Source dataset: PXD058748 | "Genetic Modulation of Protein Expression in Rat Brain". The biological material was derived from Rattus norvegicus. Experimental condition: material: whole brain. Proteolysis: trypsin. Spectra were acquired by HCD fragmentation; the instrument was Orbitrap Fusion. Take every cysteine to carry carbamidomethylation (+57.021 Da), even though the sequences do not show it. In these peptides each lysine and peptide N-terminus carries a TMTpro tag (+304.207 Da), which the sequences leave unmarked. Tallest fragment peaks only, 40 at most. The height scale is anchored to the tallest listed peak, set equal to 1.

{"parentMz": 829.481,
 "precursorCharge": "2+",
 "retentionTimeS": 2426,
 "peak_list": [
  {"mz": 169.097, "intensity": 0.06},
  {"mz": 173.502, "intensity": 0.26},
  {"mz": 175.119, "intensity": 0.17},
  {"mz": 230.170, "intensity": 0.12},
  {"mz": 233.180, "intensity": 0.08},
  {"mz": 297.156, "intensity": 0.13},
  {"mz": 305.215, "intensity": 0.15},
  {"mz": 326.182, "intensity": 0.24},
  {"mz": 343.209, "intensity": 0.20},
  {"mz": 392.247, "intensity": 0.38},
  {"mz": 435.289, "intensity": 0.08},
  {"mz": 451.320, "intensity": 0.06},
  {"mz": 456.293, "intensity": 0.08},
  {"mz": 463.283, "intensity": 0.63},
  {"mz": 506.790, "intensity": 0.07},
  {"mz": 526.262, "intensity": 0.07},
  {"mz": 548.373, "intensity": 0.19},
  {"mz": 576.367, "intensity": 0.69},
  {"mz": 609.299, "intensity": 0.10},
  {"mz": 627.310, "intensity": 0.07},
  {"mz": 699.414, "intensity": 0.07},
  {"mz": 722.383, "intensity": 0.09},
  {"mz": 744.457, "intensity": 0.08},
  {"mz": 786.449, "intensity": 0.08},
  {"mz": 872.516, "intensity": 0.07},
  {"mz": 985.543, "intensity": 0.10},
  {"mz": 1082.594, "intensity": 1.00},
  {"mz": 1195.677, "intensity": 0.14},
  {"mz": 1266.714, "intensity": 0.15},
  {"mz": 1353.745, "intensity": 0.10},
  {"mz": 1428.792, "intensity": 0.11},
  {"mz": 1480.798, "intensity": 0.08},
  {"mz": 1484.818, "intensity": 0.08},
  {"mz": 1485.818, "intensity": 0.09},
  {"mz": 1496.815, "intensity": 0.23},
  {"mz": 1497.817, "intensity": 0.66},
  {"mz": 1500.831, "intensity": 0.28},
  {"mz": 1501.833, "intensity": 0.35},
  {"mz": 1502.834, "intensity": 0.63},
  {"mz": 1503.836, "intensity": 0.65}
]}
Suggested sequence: SALPAQSAATLPAR (0.99)
Mods: only the fixed ones; Molecular formula: C66[13C]7H125N19[15N]2O22; Bonds covered: 10 of 13; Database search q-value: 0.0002; Species: Rattus norvegicus; Measured neutral mass: 1656.947 Da; Order taken from the database: A8-T10, P12-A13
Peaks accounted for:
169.097 → internal PA
175.119 → y1
297.156 → internal PAQ
305.215 → tag ion
326.182 → y3-17
343.209 → y3
392.247 → b1
435.289 → a2
456.293 → y4
463.283 → b2
526.262 → internal PAQSAA
548.373 → a3
576.367 → b3
699.414 → y7
744.457 → b5
786.449 → y8
872.516 → b6
985.543 → y10
1082.594 → y11
1195.677 → y12
1266.714 → y13